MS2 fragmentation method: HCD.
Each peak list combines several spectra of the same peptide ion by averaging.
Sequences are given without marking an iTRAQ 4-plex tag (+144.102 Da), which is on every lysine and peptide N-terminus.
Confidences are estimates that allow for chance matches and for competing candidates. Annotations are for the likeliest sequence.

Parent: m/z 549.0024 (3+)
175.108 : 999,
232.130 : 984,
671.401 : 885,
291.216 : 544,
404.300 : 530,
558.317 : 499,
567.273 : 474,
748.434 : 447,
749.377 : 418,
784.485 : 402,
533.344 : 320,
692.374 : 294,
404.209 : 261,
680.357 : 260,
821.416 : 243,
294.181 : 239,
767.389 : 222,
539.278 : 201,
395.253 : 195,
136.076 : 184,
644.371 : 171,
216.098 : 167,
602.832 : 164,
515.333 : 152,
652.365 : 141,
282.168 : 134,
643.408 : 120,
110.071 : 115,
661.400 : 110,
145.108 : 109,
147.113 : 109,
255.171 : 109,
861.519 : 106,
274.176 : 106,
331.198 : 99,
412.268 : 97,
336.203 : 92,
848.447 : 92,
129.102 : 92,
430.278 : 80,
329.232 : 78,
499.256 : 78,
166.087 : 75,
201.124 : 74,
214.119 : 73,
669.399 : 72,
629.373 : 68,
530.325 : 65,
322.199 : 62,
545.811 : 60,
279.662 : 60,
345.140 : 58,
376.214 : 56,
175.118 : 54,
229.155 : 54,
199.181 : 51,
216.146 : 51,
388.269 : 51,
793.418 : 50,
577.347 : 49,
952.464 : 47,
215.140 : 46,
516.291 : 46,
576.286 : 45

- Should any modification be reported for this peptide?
  No, there is none to report.

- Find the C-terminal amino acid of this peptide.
  Lysine (K).

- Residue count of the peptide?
  Residue count: 11.

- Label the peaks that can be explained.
  * 291.216 = y1 +K
* 404.300 = y2 +L
* 533.344 = y3 +E
* 661.400 = y4 +Q
* 748.434 = y5 +S
* 861.519 = y6 +I
* 282.168 = b1 +H
* 395.253 = b2 +I
* 558.317 = b3 +Y
* 279.662 = b3++
* 671.401 = b4 +L
* 336.203 = b4++
* 784.485 = b5 +I
* 515.333 = y3-H2O
* 644.371 = y4-NH3
* 322.199 = y4-H2O++
* 530.325 = a3
* 643.408 = a4
* 201.124 = int. IS
* 216.098 = int. SQ
* 345.140 = int. SQE
* 110.071 = imm(H)
* 136.076 = imm(Y)
* 145.108 = whole tag

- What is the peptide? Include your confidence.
  1. HIYLIISQELK, probability 99%

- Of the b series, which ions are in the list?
  b1, b2, b3, b4 and b5.

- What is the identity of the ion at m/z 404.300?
  The ion y2 gives the peak at m/z 404.300; it corresponds to the last 2 residues (LK), charge 1+.

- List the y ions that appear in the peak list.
  y1, y2, y3, y4, y5 and y6.